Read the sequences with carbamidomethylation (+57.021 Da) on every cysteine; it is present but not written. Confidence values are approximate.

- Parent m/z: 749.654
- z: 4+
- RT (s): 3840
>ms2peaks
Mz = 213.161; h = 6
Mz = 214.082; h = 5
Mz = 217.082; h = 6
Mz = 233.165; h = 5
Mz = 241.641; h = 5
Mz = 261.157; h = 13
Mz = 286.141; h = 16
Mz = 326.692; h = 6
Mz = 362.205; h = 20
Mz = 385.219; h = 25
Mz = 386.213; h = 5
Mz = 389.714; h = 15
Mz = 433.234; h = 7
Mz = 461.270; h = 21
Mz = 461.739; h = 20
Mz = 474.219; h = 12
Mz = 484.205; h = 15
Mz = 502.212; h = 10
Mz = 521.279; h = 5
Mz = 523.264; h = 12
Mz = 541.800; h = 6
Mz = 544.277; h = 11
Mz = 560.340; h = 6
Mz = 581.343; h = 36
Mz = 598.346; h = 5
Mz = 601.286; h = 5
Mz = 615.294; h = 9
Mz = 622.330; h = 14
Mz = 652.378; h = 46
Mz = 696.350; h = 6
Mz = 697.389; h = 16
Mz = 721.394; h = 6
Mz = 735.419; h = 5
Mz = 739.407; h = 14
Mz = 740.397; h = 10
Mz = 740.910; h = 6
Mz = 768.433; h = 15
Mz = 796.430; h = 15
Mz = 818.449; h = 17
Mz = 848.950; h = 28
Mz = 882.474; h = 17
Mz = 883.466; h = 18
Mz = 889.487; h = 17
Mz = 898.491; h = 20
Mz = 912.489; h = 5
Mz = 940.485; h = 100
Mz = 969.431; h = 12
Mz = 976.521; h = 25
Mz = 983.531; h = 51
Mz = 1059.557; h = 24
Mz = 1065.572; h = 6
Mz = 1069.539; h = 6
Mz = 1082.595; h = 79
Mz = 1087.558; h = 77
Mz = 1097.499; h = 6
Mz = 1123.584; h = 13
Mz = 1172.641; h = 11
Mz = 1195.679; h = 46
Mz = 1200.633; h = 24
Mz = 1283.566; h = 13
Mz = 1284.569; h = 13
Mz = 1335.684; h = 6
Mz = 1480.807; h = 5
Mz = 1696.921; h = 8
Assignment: REVPVASGSGFIVSEDGLIVTNAHVVTNK
Match probability: 99%
Formula: C131H215N37O43
Calculated monoisotopic mass: 2994.5774 Da
Cleavages seen: 22 of 28
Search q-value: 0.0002
Protein match: Serine protease HTRA1 (HTRA1, Q92743)
Protein positions: 197-225
Species: Homo sapiens
Observed mass: 2994.587 Da
Order not shown by the fragments: R1-V3, S14-E15, D16-L18, N28-K29
Fragment assignments: 213.161 [int IV], 217.082 [int SE], 241.641 [b4++], 261.157 [y2+], 286.141 [int DGL], 326.692 [b6++], 362.205 [y3+], 385.219 [b3+], 389.714 [b8-H2O++], 433.234 [b9-H2O++], 461.270 [y4+], 461.739 [b10-H2O++], 541.800 [y10++], 544.277 [b11++], 560.340 [y5+], 581.343 [b5+], 598.346 [y11++], 652.378 [b6+], 697.389 [y6+], 721.394 [b7-H2O+], 739.407 [b7+], 740.910 [y14++], 768.433 [y7+], 796.430 [b8+], 848.950 [y16++], 882.474 [y8+], 883.466 [b9+], 889.487 [y17-H2O++], 898.491 [y17++], 912.489 [b27+++], 940.485 [b10+], 983.531 [y9+], 1059.557 [a11+], 1065.572 [y10-NH3+], 1069.539 [b11-H2O+], 1082.595 [y10+], 1087.558 [b11+], 1172.641 [a12+], 1195.679 [y11+], 1200.633 [b12+], 1480.807 [y14+]

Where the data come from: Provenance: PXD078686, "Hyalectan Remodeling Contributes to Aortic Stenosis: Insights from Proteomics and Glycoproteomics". The analysed material came from Homo sapiens. The proteins had been digested by trypsin. The spectra come from Q Exactive HF, and fragmentation was by HCD.